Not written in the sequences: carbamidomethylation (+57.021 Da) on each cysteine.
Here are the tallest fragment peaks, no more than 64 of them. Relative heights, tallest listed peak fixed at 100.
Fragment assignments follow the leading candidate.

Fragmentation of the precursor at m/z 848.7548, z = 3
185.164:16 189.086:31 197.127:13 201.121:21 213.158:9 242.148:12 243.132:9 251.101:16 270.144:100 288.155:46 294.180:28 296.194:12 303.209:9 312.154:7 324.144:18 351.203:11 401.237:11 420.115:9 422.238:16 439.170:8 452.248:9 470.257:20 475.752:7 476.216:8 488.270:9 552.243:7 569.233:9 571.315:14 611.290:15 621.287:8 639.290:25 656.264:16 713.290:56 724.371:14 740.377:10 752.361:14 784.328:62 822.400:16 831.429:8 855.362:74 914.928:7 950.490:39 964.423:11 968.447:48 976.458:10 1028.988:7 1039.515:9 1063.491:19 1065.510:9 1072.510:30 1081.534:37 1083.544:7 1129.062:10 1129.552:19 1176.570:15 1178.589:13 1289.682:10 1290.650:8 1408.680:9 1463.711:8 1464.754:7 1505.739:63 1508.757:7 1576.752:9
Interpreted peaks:
294.18,y2 +FK
569.23,y4 +CD
656.26,y5 +S
713.29,y6 +G
784.33,y7 +A
855.36,y8 +A
968.45,y9 +L
1081.53,y10 +L
1408.68,y13 +NNV
1505.74,y14 +P
914.93,y16^2 +WH
1028.99,y18^2 +LD
1072.51,y19^2 +S
1129.06,y20^2 +L
1178.59,y21^2 +V
189.09,b2 +ST
288.16,b3 +V
401.24,b4 +L
488.27,b5 +S
1039.52,b9
1463.71,b13
476.22,y9-17^2
1063.49,y19-18^2
270.14,b3-18
470.26,b5-18
185.16,int. VL-28
201.12,int. TV
213.16,int. VL
324.14,int. WH
420.12,int. GSCD
439.17,int. DWH
Proposed sequence: STVLSLDWHPNNVLLAAGSCDFK 0.99
Formula: C113H174N30O35S
Calculated monoisotopic mass: 2543.2479 Da
Precursor error: -2.1 ppm
Explained intensity: 67%
Neutral mass: 2543.243 Da
Order taken from the database: S1-T2, L6-D7, W8-H9, N11-V13, C20-D21, F22-K23

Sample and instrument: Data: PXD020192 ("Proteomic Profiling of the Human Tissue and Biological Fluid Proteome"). The sample material stems from Homo sapiens. Sample details: material: medulla oblongata; clinical group: normal. Peptides were generated by digestion with trypsin. Tandem mass spectra were obtained on Q Exactive HF by means of HCD fragmentation.